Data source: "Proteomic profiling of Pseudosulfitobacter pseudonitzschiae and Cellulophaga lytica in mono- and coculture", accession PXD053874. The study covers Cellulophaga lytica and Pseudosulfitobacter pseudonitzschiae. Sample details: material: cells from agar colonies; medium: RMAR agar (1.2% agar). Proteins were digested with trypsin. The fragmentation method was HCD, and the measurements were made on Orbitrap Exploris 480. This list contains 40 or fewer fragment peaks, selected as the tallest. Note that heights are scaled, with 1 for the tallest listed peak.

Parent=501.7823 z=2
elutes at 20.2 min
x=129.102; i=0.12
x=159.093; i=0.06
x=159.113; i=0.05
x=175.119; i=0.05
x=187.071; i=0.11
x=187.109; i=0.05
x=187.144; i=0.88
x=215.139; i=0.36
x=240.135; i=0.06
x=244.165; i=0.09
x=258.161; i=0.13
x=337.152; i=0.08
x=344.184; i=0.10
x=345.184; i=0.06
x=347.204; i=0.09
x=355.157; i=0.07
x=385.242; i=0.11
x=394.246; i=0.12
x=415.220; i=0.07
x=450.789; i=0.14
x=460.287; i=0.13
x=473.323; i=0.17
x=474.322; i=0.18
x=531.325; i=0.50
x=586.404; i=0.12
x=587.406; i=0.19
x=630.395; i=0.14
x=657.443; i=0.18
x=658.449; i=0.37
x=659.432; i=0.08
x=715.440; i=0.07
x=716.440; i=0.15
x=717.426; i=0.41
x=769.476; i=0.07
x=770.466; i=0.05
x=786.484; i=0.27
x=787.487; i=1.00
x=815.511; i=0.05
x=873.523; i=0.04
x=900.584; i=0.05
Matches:
* EGVSVAITAR, probability 0.99
Modifications: none; Elemental formula: C42H75N13O15; Intensity explained: 22%; Backbone bonds with an ion: 8 of 9; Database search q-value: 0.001; From protein: 3-oxoacyl-(Acyl-carrier-protein) reductase (Celly_0716, F0RBT3); Taxon: Cellulophaga lytica; Neutral mass: 1001.550 Da; Stretches of unproven order: T8-A9
Fragment matches: y1 175.119, b2 187.071, y3 347.204, internal VAIT 385.242, y4 460.287, y5 531.325, y6 630.395, y7 717.426, y9 873.523
Probably mixed in: TLEALGLRK, charge 2, m/z 500.81; its peaks: b2 215.139, b3 344.184, b4 415.220, y4 473.323, y5 586.404, y6 657.443, y7 786.484